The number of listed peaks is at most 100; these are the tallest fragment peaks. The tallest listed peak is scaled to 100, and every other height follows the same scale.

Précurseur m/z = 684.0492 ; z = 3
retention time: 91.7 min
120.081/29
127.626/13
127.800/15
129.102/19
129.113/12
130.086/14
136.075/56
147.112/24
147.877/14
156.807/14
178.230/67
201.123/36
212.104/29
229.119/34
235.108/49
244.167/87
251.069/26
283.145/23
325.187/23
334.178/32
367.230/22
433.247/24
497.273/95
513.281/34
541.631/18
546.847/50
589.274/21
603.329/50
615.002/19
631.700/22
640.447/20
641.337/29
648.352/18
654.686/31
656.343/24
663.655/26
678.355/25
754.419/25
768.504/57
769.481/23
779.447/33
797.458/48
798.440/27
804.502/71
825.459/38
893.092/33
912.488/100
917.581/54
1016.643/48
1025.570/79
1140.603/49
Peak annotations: 147.112 = y1 +K; 641.337 = y5; 754.419 = y6 +L; 825.459 = y7 +A; 912.488 = y8 +S; 1140.603 = y10 +DL; 201.123 = b2 +SI; 797.458 = b7; 1025.570 = b9 +ID; 513.281 = b9++; 129.102 = y1-H2O; 130.086 = y1-NH3; 779.447 = b7-H2O; 129.113 = imm R; 136.075 = imm Y
Best match: SIRLPETIDLSALYLSMK (confidence 99%)
Chemical formula: C92H156N22O28S
Theoretical neutral mass: 2049.1180 Da
Explained intensity: 33%
Cleavages seen: 9 of 17
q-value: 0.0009

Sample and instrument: Enzyme: trypsin. The mass spectrometer used was Orbitrap Fusion Lumos, with HCD as the fragmentation method.